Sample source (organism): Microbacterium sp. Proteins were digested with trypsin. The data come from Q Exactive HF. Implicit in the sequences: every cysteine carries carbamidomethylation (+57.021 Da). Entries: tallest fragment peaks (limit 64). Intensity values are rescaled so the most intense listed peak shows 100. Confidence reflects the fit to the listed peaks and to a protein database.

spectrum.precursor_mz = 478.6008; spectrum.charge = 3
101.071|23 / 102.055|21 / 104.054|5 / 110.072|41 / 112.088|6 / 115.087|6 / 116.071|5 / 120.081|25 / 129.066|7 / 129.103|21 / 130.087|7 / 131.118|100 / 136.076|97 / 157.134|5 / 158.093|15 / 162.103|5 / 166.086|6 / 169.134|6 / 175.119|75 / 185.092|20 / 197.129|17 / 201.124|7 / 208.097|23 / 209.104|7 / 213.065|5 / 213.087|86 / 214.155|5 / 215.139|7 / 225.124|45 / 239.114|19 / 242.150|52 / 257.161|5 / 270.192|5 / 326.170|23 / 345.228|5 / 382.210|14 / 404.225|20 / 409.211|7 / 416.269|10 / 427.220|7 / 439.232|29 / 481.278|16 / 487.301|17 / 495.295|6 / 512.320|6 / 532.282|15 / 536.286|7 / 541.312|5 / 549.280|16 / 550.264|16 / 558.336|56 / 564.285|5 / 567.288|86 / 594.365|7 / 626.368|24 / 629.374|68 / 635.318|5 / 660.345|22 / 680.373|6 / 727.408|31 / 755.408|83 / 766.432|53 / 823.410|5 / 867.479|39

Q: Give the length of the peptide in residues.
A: 14 amino acid residues.

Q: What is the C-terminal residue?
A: Arginine (R)

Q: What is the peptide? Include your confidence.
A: IQPDITHAAAAAVR
Estimated probability: 0.99

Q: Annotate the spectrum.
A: 101.07 imm Q; 110.07 imm H; 112.09 imm R-NH3; 158.09 y1-NH3; 175.12 y1; 214.16 a2; 225.12 b2-NH3; 242.15 b2; 257.16 y2-NH3; 326.17 internal PDI; 345.23 y3; 416.27 y4; 427.22 internal PDIT; 487.30 y5; 536.29 b11-H2O^2; 541.31 y6-NH3; 558.34 y6; 629.37 y7; 635.32 internal PDITHA; 766.43 y8; 867.48 y9

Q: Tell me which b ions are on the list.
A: b2.

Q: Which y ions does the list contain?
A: y1, y3, y4, y5, y6, y7, y8 and y9.

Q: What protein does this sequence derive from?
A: Glycoside hydrolase family 3 C-terminal domain-containing protein (NMQ05_01810, A0ACD4B782, Microbacterium maritypicum), residues 283 to 296; it is shared, with other genes numbering 3.